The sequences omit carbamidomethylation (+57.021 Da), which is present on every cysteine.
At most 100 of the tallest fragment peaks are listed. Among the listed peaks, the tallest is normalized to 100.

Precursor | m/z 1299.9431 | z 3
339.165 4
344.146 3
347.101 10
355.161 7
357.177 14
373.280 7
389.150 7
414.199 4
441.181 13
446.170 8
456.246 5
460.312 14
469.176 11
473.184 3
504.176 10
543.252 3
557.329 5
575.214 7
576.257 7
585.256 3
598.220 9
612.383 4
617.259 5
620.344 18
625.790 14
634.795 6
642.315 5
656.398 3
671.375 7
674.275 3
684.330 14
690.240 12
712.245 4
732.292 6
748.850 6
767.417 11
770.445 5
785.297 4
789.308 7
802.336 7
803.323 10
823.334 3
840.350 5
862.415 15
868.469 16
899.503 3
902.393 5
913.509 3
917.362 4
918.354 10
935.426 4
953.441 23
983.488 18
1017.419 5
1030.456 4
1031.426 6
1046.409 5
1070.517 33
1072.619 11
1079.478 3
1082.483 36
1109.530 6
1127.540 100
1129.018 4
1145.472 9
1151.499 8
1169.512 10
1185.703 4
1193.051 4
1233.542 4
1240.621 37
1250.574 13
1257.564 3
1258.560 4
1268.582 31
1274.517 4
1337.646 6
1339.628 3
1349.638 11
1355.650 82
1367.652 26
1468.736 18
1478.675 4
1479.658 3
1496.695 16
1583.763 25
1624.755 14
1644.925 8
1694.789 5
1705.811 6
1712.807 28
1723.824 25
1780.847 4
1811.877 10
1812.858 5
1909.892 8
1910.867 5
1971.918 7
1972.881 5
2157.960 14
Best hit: CPDIENKIESVVEQVGECVEDIDLGSDTFCSLIK
Estimated probability: 99%
Runners-up: none in contention
Modified residues: only the fixed ones
Elemental formula: C164H265N41O62S3
Mass error: +1.8 ppm
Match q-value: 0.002
Order taken from the database: C1-V12, G16-E17, L32-K34
Peak assignments: 373.280 [y3 +LIK]; 460.312 [y4 +S]; 620.344 [y5 +C]; 767.417 [y6 +F]; 868.469 [y7 +T]; 983.488 [y8 +D]; 1070.517 [y9 +S]; 1127.540 [y10 +G]; 1240.621 [y11 +L]; 1355.650 [y12 +D]; 1468.736 [y13 +I]; 1583.763 [y14 +D]; 1712.807 [y15 +E]; 1811.877 [y16 +V]; 1971.918 [y17 +C]; 2157.960 [y19 +GE]; 1079.478 [y19++]; 1129.018 [y20++ +V]; 1193.051 [y21++ +Q]; 1257.564 [y22++ +E]; 1109.530 [y10-H2O]; 1337.646 [y12-H2O]; 1694.789 [y15-H2O]; 840.350 [b7-NH3]; 953.441 [b8-NH3]; 1082.483 [b9-NH3]; 1169.512 [b10-NH3]; 585.256 [b10-NH3++]; 1268.582 [b11-NH3]; 634.795 [b11-NH3++]; 1367.652 [b12-NH3]; 684.330 [b12-NH3++]; 1496.695 [b13-NH3]; 748.850 [b13-NH3++]; 1624.755 [b14-NH3]; 1723.824 [b15-NH3]; 862.415 [b15-NH3++]; 1780.847 [b16-NH3]; 1909.892 [b17-NH3]; 339.165 [IEN-H2O internal]; 344.146 [VED internal]; 347.101 [GEC internal]; 357.177 [IEN internal]; 389.150 [ECV internal]; 414.199 [EQVG internal]; 446.170 [VGEC internal]; 456.246 [VVEQ internal]; 473.184 [EDID internal]; 504.176 [CVED internal]

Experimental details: Source species: Psylliodes chrysocephalus. The sample: material: whole body, adult females (pool of 4). Protein digestion was performed with trypsin. Instrument = Q Exactive; fragmentation = HCD.